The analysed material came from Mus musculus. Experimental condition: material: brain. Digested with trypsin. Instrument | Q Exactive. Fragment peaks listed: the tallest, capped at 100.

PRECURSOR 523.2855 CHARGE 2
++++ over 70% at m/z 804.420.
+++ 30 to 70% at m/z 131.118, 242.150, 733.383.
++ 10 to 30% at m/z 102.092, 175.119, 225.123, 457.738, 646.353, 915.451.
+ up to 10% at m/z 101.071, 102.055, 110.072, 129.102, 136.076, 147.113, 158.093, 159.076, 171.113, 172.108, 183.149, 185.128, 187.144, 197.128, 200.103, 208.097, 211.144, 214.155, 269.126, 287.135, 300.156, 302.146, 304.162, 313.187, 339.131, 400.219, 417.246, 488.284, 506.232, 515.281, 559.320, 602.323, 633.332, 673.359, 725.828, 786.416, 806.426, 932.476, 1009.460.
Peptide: LQASSAALER
P(correct): 0.99
Other possibilities: none
Modified residues: none | Precursor error: +0.1 ppm | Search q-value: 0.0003 | Protein's organism: Mus musculus | Order not fixed by the main ion series: none
Assignments:
804.420 y8
242.150 b2
733.383 y7
225.123 b2-NH3
457.738 y9-H2O(2+)
175.119 y1
915.451 y9-NH3
646.353 y6
313.187 b3
488.284 y4
932.476 y9
214.155 a2
559.320 y5
417.246 y3
101.071 Q immonium
200.103 internal QA
786.416 y8-H2O
102.055 E immonium
158.093 y1-NH3
159.076 internal AS
172.108 internal QA-CO
185.128 internal AL
287.135 y2-NH3
304.162 y2
400.219 b4